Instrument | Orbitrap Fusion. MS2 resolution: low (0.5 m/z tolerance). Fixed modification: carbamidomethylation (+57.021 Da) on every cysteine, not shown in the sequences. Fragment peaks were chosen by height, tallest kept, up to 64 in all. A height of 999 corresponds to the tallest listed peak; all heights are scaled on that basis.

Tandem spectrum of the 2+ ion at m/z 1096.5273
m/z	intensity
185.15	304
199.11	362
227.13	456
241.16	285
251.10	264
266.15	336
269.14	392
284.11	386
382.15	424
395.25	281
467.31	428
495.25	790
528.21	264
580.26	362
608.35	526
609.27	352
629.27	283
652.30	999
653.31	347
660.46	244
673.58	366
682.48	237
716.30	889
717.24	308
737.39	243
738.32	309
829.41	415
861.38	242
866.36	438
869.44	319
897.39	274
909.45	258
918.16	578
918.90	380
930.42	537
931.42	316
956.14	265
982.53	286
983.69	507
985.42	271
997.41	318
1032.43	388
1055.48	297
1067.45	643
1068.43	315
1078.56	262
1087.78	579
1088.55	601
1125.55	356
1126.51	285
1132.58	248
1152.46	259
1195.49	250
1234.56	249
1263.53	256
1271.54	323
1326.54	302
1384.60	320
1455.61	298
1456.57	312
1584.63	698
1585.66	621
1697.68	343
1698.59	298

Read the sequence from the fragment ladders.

Neutral mass 2191.040 Da (precursor m/z 1096.5273, 2+).

Take water plus a proton (19.018) as the start and read the y series from the C-terminus:
y2 284.11: +265.09 = maybe H + K/Q; order not shown
y4 528.21: +244.10 = maybe D + E, or F + P, or L/I + M, or M(+15.99) + P; order not shown
y5 629.27: +101.06 = T
y6 716.30: +87.03 = S
y7 829.41: +113.11 = L/I
y8 930.42: +101.01 = T
y9 1067.45: +137.03 = H
y10 1195.49: +128.04 = K/Q
y11 1326.54: +131.05 = M
y12 1455.61: +129.07 = E
y13 1584.63: +129.02 = E
y14 1697.68: +113.05 = L/I
Difference between MH+ and the last y ion: 494.37 = residues left unassigned

We read the b series from the N-terminus, starting from a proton (1.007):
b2 227.13: +226.12 = maybe E + P, or L/I + L/I; order not shown
b4 495.25: +268.12 = maybe H + M; order not shown
b5 608.35: +113.10 = L/I
b6 737.39: +129.04 = E
b7 866.36: +128.97 = E
b8 997.41: +131.05 = M
b9 1125.55: +128.14 = K/Q

Combined: <226.12><268.12>LEEM(K/Q)HTLST<244.10><265.09>. These steps give only the mass of each gap. Any L could be I.

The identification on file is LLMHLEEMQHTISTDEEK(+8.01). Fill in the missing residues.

The gap of 226.12 is LL, calculated 226.168.
The gap of 268.12 is MH, calculated 268.099.
The gap of 244.10 is DE, calculated 244.070.
The gap of 265.09 is EK(+8.01), calculated 265.152.
Calculated mass 2191.038 Da; observed 2191.040 Da.

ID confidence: 0.99
Interpreted peaks: 199.11 [a2]; 227.13 [b2]; 284.11 [y2]; 395.25 [y3-H2O]; 495.25 [b4]; 528.21 [y4]; 608.35 [b5]; 629.27 [y5]; 682.48 [b11++]; 716.30 [y6]; 717.24 [y6 iso1]; 737.39 [b6]; 829.41 [y7]; 866.36 [b7]; 918.16 [y15++]; 930.42 [y8]; 931.42 [y8 iso1]; 983.69 [y16++]; 997.41 [b8]; 1067.45 [y9]; 1068.43 [y9 iso1]; 1087.78 [p-H2O++]; 1125.55 [b9]; 1126.51 [b9 iso1]; 1195.49 [y10]; 1234.56 [a10]; 1326.54 [y11]; 1455.61 [y12]; 1456.57 [y12 iso1]; 1584.63 [y13]; 1585.66 [y13 iso1]; 1697.68 [y14]; 1698.59 [y14 iso1]